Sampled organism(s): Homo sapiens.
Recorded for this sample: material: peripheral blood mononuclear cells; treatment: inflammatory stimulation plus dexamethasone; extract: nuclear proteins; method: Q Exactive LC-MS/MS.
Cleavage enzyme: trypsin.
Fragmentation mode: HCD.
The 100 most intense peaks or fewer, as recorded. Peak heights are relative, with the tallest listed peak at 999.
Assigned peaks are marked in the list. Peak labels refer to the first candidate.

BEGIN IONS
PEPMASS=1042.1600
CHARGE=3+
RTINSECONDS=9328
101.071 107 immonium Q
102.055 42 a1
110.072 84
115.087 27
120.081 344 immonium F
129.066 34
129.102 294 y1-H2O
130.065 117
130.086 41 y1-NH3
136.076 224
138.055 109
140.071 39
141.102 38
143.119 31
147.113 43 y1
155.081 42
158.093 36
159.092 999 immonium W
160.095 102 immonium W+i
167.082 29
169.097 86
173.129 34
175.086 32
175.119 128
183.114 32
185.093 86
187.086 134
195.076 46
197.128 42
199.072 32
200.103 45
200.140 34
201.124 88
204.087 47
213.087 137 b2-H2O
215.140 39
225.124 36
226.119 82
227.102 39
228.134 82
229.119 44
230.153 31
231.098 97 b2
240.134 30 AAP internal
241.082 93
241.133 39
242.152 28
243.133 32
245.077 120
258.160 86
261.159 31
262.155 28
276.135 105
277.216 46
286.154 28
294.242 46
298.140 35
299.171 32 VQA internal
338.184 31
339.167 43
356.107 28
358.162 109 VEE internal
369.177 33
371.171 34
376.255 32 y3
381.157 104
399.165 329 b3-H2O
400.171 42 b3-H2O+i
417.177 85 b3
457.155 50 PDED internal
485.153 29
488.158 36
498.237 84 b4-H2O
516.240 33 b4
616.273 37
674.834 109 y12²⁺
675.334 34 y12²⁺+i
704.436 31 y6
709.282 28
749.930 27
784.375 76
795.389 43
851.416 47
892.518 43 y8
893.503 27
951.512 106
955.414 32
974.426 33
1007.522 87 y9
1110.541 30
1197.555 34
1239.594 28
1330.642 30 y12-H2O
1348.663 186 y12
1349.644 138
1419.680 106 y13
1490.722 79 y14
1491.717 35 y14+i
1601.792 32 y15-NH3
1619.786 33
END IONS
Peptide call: ETWVEEDELFQVQAAPDEDSTTNITKK isolated at M+1
ID confidence: fairly high
Mods: none; Elemental formula: C135H207N33O52; Explained intensity: 50%; Residues the ladder does not order: E1-T2, E5-Q13, P16-E18, S20-T21, T22-I24, T25-K26